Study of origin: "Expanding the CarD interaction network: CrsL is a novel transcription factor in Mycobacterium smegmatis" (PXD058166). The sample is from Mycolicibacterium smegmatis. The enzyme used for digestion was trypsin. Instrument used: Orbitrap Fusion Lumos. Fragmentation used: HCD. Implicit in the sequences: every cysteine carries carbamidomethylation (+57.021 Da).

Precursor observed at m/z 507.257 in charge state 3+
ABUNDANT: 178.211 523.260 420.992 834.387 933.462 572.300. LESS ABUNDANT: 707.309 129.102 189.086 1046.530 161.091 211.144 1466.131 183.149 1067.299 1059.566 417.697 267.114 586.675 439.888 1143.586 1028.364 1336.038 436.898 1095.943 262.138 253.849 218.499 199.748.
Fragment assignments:
  523.260 b4
  1143.586 b10
  572.300 b10++
Candidate peptides:
1) M[Oxidation]IYVHVLDVGSDR - doubtful